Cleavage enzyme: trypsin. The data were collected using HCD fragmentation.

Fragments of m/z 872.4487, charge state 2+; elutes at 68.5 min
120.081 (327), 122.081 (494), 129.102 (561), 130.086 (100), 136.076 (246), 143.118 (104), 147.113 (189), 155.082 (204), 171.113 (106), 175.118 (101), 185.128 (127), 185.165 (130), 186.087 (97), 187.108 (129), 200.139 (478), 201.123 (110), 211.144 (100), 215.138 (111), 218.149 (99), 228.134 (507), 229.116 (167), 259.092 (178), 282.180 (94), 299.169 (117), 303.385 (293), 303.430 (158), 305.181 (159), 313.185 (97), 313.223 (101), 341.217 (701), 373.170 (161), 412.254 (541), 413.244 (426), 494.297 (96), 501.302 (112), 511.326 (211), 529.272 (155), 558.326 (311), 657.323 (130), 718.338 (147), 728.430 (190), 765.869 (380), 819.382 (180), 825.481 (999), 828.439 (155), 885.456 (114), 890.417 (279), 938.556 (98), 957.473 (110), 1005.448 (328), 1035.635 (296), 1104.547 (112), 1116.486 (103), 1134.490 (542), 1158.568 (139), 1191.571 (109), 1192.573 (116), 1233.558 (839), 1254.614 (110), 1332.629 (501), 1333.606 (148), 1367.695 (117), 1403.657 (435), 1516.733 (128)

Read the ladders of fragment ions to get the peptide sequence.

Since the precursor at m/z 872.4487 has charge 2+, its neutral mass is 1742.883 Da.

Beginning at water plus a proton (19.018), read the y ions from the C-terminus:
y1 147.113: +128.095 = K
y2 218.149: +71.036 = A
y 718.338: +500.189 = unidentified residues
y 819.382: +101.044 = T
y 890.417: +71.035 = A
y 1005.448: +115.031 = D
y 1134.490: +129.042 = E
y 1233.558: +99.068 = V
y 1332.629: +99.071 = V
y 1403.657: +71.028 = A
y 1516.733: +113.076 = L/I
Interval from the last y ion to the full peptide (MH+): 227.16 = a gap that may be A + R, or K + V (this step gives no order)

The b ladder begins at 1.007 (a proton) and is read from the N-terminus:
b2 228.134: +227.127 = a gap that may be A + R, or L/I + N, or Q + V (this step gives no order)
b3 341.217: +113.083 = L/I
b4 412.254: +71.037 = A
b5 511.326: +99.072 = V

Putting the steps together: [227.127 Da]LAVVEDAT[500.189 Da]AK. This is not a full sequence. I and L are not distinguished.

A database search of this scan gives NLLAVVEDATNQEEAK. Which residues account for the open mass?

NL weighs 227.127, for the gap of 227.127.
NQEE weighs 500.187, for the gap of 500.189.
The whole peptide comes to 1742.869 Da, against 1742.883 measured.

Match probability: 0.90
Fragment ions:
129.102	y1-H2O
130.086	y1-NH3
143.118	int(AV-CO)
147.113	y1
171.113	int(AV)
185.128	int(LA)
200.139	a2
201.123	y2-NH3
218.149	y2
228.134	b2
229.116	int(VE)
259.092	int(EE)
313.223	a3
341.217	b3
412.254	b4
494.297	b5-NH3
511.326	b5
718.338	y6
819.382	y7
890.417	y8
1005.448	y9
1116.486	y10-H2O
1134.490	y10
1233.558	y11
1332.629	y12
1403.657	y13
1516.733	y14